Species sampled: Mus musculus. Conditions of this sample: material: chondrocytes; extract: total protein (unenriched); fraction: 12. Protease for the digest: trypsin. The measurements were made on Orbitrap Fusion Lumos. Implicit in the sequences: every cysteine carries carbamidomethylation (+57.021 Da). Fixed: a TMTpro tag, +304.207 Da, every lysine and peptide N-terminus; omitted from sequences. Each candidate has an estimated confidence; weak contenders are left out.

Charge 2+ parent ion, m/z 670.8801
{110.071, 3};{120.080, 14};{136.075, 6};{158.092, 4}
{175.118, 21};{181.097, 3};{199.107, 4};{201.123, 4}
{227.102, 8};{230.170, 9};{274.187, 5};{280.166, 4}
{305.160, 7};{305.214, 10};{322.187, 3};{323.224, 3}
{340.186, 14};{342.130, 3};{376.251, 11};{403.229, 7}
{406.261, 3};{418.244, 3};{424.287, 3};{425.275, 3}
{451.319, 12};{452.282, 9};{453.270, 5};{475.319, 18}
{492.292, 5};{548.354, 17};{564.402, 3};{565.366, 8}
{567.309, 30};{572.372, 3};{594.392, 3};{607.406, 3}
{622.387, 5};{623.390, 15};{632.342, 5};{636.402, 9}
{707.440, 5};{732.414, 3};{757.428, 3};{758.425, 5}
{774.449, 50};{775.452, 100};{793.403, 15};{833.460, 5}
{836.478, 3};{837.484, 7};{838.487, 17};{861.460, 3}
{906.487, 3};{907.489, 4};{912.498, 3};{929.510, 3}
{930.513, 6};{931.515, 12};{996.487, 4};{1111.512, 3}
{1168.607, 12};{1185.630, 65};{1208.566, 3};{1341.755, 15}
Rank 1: FDPELLFR (confident, 99%)
Modified residues: only the fixed ones
Calculated monoisotopic mass: 1339.7461 Da
Mass error: -0.3 ppm
Explained intensity: 33%
Bond coverage: 6 of 7
Protein match: Prostaglandin G/H synthase 1 (Ptgs1, P22437)
Residues: 363-370
Species: Mus musculus
Neutral mass: 1339.746 Da
Residues the ladder does not order: P3-E4
Fragment ions: 120.080 imm. F, 158.092 y1-NH3, 175.118 y1, 305.160 y2-NH3, 305.214 intact tag, 322.187 y2, 340.186 int(PEL), 342.130 int(DPE), 418.244 y3-NH3, 424.287 a1, 452.282 b1, 453.270 int(PELL), 548.354 y4, 567.309 b2, 757.428 y6-NH3, 774.449 y6, 793.403 b4, 906.487 b5